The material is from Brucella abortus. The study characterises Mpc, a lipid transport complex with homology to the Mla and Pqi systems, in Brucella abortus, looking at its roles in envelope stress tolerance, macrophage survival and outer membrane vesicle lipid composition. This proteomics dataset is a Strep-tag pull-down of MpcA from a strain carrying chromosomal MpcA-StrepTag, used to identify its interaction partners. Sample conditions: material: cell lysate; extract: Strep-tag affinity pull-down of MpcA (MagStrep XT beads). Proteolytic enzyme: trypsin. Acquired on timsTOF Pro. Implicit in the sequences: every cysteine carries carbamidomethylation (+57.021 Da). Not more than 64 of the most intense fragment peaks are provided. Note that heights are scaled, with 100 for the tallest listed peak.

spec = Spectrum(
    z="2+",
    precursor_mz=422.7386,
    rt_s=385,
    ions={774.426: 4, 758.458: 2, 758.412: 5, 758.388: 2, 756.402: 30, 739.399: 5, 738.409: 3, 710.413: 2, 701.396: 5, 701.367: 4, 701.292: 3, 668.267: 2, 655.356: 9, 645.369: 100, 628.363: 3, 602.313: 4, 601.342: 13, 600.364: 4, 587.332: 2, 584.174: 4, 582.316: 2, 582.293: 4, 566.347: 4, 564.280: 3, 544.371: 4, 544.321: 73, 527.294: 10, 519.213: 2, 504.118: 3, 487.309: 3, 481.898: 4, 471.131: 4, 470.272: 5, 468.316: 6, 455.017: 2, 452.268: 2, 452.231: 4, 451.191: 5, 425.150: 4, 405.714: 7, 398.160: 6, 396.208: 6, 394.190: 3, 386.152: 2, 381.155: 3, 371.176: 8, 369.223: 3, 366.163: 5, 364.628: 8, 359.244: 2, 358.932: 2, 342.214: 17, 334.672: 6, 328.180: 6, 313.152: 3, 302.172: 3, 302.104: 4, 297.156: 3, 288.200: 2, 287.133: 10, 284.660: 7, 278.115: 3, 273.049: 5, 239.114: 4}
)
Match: AQTGQAIR (probable, 90%)
Chemical formula: C34H61N13O12
Backbone bonds with an ion: 4 of 7
Observed mass: 843.463 Da
Annotated peaks:
mz,ion
287.133,internal-QTG
288.200,y2
342.214,y3-NH3
359.244,y3
470.272,y4-NH3
527.294,y5-NH3
544.321,y5
645.369,y6
756.402,y7-NH3